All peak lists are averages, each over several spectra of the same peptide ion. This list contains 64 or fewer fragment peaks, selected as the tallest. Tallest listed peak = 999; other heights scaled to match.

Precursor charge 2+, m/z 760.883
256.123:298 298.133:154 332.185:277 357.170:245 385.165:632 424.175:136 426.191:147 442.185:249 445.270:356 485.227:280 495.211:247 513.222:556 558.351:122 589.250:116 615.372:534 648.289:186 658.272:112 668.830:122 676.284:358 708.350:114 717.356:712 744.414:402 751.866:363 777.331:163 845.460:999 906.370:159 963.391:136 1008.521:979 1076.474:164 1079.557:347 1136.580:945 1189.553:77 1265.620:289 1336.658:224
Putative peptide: SPAEGAYTEGLLNAK
Estimated probability: 99%
Modifications: none
Calculated mass: 1519.7518 Da
Residues whose order the peaks leave open: N13-K15
Labelled peaks: b3 256.123; internal-PAE 298.133; y3 332.185; a4 357.170; b4 385.165; b5-H2O 424.175; internal-PAEGA 426.191; b5 442.185; y4 445.270; a6 485.227; b6-H2O 495.211; b6 513.222; y5 558.351; internal-PAEGAY 589.250; y6 615.372; a7 648.289; b7-H2O 658.272; y13++ 668.830; b7 676.284; y14-H2O++ 708.350; y14++ 717.356; y7 744.414; prec-H2O++ 751.866; b8 777.331; y8 845.460; b9 906.370; b10 963.391; y9 1008.521; b11 1076.474; y10 1079.557; y11 1136.580; b12 1189.553; y12 1265.620; y13 1336.658

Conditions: The biological material was derived from Zea mays. Fragmentation was done with CID.